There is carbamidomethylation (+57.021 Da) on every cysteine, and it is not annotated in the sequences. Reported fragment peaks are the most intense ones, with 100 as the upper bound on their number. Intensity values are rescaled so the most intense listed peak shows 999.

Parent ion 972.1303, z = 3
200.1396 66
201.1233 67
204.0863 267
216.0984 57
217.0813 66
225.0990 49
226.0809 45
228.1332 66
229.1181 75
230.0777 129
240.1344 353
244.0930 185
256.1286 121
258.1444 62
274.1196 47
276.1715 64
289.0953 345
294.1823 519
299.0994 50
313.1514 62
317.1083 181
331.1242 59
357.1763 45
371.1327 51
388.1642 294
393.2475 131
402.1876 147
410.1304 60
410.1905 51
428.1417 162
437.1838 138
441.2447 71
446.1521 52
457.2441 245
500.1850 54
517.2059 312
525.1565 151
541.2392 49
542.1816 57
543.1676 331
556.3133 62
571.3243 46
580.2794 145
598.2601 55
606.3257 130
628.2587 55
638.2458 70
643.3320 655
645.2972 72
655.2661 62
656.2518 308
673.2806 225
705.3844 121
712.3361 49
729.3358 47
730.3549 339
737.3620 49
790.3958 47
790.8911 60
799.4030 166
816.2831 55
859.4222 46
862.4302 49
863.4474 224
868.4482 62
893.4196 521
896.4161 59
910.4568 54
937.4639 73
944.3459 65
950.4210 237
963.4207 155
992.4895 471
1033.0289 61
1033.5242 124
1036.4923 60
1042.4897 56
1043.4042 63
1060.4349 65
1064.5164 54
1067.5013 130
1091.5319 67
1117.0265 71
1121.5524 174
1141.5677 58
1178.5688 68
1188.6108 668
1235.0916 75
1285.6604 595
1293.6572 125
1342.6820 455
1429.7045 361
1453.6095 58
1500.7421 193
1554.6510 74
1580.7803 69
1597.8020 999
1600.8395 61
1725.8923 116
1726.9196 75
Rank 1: GGESDNLCQVEKPASGPPVVYSWYFK
Match confidence: 99%
Other candidates: none in contention
Elemental formula: C132H192N32O41S | Backbone bonds with an ion: 17 of 25 | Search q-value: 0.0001 | Species: Dreissena polymorpha
Peak annotations:
m/z 200.1396: internal-NL-CO
m/z 201.1233: internal-VE-CO
m/z 216.0984: a3
m/z 217.0813: internal-ES
m/z 226.0809: b3-H2O
m/z 228.1332: internal-NL
m/z 229.1181: internal-VE
m/z 230.0777: internal-DN
m/z 240.1344: internal-EK-H2O
m/z 244.0930: b3
m/z 256.1286: internal-PAS
m/z 258.1444: internal-EK
m/z 274.1196: internal-LC
m/z 276.1715: y2-H2O
m/z 289.0953: internal-CQ
m/z 294.1823: y2
m/z 299.0994: internal-SDN-H2O
m/z 313.1514: internal-PASG
m/z 317.1083: internal-SDN
m/z 331.1242: b4
m/z 357.1763: internal-QVE
m/z 388.1642: internal-NLC
m/z 393.2475: internal-PPVV
m/z 428.1417: b5-H2O
m/z 437.1838: internal-YSW
m/z 446.1521: b5
m/z 457.2441: y3
m/z 517.2059: internal-CQVE
m/z 542.1816: b6-H2O
m/z 543.1676: b6-NH3
m/z 556.3133: internal-PPVVY
m/z 655.2661: b7-H2O
m/z 656.2518: b7-NH3
m/z 673.2806: b7
m/z 730.3549: y5
m/z 790.3958: y14-H2O++
m/z 790.8911: y14-NH3++
m/z 799.4030: y14++
m/z 816.2831: b8-NH3
m/z 863.4474: y15++
m/z 893.4196: y6
m/z 944.3459: b9-NH3
m/z 992.4895: y7
m/z 1033.0289: y18-NH3++
m/z 1033.5242: y18-NH3++ isotope
m/z 1043.4042: b10-NH3
m/z 1060.4349: b10
m/z 1121.5524: y19++
m/z 1188.6108: y9
m/z 1285.6604: y10
m/z 1342.6820: y11
m/z 1429.7045: y12
m/z 1500.7421: y13
m/z 1580.7803: y14-NH3
m/z 1597.8020: y14
m/z 1725.8923: y15

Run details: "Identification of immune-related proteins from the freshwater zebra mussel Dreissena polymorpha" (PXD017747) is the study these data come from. The specimen is from Dreissena polymorpha. Protease used: trypsin. Instrument used: Q Exactive HF.